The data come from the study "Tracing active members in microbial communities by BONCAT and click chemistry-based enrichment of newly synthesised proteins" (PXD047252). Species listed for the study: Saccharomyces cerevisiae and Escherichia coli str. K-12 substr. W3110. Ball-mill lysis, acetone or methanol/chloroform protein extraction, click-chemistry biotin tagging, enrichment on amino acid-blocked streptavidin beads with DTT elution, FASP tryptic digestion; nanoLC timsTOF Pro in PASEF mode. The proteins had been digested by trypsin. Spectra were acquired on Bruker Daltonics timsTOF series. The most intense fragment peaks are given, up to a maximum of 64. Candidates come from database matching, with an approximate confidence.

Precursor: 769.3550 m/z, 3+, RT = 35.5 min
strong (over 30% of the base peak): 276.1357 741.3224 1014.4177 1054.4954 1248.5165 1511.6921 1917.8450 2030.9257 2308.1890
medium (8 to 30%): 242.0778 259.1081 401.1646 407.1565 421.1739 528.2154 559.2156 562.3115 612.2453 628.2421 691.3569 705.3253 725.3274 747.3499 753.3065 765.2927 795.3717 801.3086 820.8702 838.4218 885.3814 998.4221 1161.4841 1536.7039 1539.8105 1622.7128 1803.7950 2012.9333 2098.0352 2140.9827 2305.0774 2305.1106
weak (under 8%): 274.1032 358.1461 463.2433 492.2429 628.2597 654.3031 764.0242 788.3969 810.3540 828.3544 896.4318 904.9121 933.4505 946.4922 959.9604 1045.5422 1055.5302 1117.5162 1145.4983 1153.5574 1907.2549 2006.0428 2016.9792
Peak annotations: {"463.2433": "y(3)", "562.3115": "y(4)", "691.3569": "y(5)", "838.4218": "y(6)", "1054.4954": "y(8)", "1153.5574": "y(9)", "1511.6921": "y(12)", "820.8702": "y(13)(2+)", "1803.7950": "y(14)", "1917.8450": "y(16)", "2030.9257": "y(17)", "276.1357": "b(2)", "795.3717": "b(7)", "747.3499": "y(12)-H2O(2+)", "1622.7128": "y(13)-H2O", "2012.9333": "y(17)-H2O", "2140.9827": "y(18)-H2O", "259.1081": "b(2)-NH3", "407.1565": "internal-GGYE"}
Candidate: FQIGGYEPC[Carbamidomethyl]TVTDFEVC[Carbamidomethyl]KR
Reliability: 99%
Also possible: nothing close
Mods: carbamidomethylation on C9 and carbamidomethylation on C17
Precursor error: -3.3 ppm
Protein match: Alpha-galactosidase (melA, P06720)
Taxon: Escherichia coli
Precursor neutral mass: 2305.043 Da
Specificity: one end was not made by the enzyme
Order taken from the database: F1-Q2, P8-T10, T12-D13, C17-R19